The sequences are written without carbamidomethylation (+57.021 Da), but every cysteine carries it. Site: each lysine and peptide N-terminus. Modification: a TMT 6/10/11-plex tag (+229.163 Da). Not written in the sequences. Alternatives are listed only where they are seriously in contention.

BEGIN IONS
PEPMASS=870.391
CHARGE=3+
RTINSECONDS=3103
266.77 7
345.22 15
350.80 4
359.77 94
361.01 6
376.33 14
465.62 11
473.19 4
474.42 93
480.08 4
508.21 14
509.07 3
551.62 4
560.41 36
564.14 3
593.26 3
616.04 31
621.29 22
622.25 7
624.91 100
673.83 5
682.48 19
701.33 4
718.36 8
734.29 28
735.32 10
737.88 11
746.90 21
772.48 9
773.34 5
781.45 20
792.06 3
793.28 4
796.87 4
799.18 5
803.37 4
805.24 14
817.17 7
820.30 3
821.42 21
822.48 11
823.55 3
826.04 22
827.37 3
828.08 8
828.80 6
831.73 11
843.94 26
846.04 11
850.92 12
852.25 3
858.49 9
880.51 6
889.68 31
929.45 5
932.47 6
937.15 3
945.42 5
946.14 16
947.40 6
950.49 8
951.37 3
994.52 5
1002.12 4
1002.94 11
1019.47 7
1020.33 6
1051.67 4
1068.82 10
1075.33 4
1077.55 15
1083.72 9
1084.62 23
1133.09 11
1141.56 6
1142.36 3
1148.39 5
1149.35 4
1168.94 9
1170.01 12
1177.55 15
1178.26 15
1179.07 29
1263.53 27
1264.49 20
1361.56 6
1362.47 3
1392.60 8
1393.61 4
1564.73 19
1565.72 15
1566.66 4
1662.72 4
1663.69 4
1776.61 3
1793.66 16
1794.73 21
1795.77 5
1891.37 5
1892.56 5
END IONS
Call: DYLLSES(ph)EDEGDNDGERK (confidence 0.99)
PTMs: phosphorylation on S7
Chemical formula: C99[13C]8H168N25[15N]2O46P
Bonds covered: 15 of 17
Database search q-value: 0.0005
Protein match: U3 small nucleolar RNA-associated protein 14 homolog A (UTP14A, Q9BVJ6)
Organism: Homo sapiens
Neutral mass: 2608.151 Da
Peak identities:
  624.91 y9++
  359.77 y4++
  474.42 y6++
  560.41 y8++
  889.68 y14-H3PO4++
  616.04 y9-H2O++
  734.29 b4
  1263.53 b9-H3PO4
  621.29 b3
  1794.73 b14-H3PO4 13C
  821.42 b5
  746.90 y11++
  1264.49 b9-H3PO4 13C
  781.45 y12-H3PO4++
  1564.73 b12-H3PO4
  682.48 y10++
  946.14 y15-H3PO4++ or b14++
  1793.66 b14-H3PO4
  1565.72 b12-H3PO4 13C
  345.22 b1
  508.21 b2
  376.33 y1
  846.04 y13-H3PO4++
  831.73 b12++
  822.48 b5 13C
  1133.09 y17++
  737.88 y11-H2O++
  735.32 b4 13C
  1068.82 b17-H3PO4++
  950.49 b6
  1392.60 b10-H3PO4
  718.36 y4
  622.25 b3 13C
  266.77 y2++
  1019.47 b7-H3PO4
  947.40 y6
  1361.56 b9
  932.47 b6-H2O
  1148.39 b8-H3PO4
  1393.61 b10-H3PO4 13C
  1662.72 b12
  803.37 b5-H2O
  1051.67 y16++
  1149.35 b8-H3PO4 13C
  480.08 a2
  1663.69 b12 13C
  1776.61 b13
  509.07 b2 13C
  951.37 b6 13C
  1362.47 b9 13C

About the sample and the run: Source organism: Homo sapiens. Sample details: strain: HEK293T; material: cells; extract: phosphopeptide enrichment (Fe-NTA); fraction: 2. The protease here was trypsin. The mass spectrometer used was Orbitrap Fusion Lumos, with CID as the fragmentation method. Fragment masses are of low resolution, good to about 0.5 m/z.